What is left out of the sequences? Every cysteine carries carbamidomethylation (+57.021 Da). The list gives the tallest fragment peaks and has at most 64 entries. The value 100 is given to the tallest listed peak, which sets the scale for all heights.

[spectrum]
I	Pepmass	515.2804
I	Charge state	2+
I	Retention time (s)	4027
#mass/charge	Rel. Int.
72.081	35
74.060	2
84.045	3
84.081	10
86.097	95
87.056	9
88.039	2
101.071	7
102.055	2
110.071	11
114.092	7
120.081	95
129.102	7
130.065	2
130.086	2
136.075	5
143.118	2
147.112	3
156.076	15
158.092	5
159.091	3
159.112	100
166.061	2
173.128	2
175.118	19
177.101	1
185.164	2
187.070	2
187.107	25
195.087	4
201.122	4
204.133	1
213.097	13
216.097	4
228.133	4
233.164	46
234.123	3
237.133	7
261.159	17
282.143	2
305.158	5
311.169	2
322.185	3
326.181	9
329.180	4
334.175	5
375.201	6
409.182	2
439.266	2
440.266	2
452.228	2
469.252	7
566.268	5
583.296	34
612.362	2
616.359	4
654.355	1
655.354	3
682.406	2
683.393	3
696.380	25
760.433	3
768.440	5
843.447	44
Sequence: SVFLNFFR - 99%
Elemental formula: C51H72N12O11; Error: +1.8 ppm; Explained intensity: 78%; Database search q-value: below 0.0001; Protein match: Uncharacterized protein (PHATRDRAFT_53967, B7FP56); Protein positions: 170-177
Annotated peaks: 175.118 -> y(1), 322.185 -> y(2), 469.252 -> y(3), 583.296 -> y(4), 696.380 -> y(5), 843.447 -> y(6), 187.107 -> b(2), 334.175 -> b(3), 158.092 -> y(1)-NH3, 305.158 -> y(2)-NH3, 452.228 -> y(3)-NH3, 566.268 -> y(4)-NH3, 159.112 -> a(2), 228.133 -> LN internal, 233.164 -> FL-CO internal, 261.159 -> FL internal, 375.201 -> FLN internal, 409.182 -> NFF internal, 72.081 -> imm V, 86.097 -> imm L/I, 87.056 -> imm N, 120.081 -> imm F

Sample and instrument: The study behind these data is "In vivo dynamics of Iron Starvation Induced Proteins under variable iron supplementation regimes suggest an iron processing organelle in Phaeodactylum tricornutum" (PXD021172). The sample originates from Phaeodactylum tricornutum. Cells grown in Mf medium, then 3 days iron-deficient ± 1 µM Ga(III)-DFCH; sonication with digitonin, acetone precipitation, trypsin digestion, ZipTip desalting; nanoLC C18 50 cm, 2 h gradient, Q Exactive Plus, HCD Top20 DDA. The sample: material: cells. Proteins were proteolysed with trypsin. Instrument for these spectra: Q Exactive Plus.